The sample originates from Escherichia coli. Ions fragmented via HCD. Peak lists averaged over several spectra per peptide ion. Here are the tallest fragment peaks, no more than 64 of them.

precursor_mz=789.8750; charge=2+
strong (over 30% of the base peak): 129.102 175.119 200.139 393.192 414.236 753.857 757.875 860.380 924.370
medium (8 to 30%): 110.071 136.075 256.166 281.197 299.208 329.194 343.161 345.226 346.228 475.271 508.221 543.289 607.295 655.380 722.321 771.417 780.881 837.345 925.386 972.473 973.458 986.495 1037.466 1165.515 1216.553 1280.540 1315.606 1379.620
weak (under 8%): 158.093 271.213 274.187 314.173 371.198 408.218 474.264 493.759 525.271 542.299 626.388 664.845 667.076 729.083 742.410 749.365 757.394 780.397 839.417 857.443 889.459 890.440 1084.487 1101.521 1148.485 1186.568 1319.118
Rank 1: AKVDQLSN(deam)DVN(deam)AM(ox)R
Probability correct: 99%
Molecular formula: C63H107N19O26S | Calculated mass: 1577.7355 Da
Fragment ions:
757.875,prec-CH4SO^2
200.139,b2
924.370,y8
175.119,y1
393.192,y3
860.380,y8-CH4SO
414.236,b4
329.194,y3-CH4SO
299.208,b3
1037.466,y9
1280.540,y11
607.295,y5
837.345,y7
722.321,y6
1315.606,y12-CH4SO
655.380,b6
780.881,prec-H2O^2
1216.553,y11-CH4SO
281.197,b3-H2O
973.458,y9-CH4SO
543.289,y5-CH4SO
508.221,y4
1379.620,y12
925.386,y8 iso1
343.161,int. VDQ
972.473,b9
1165.515,y10
525.271,b5-NH3
857.443,b8
742.410,b7
542.299,b5
1148.485,y10-NH3
1186.568,b11
271.213,a3
1101.521,y10-CH4SO
158.093,y1-NH3
839.417,b8-H2O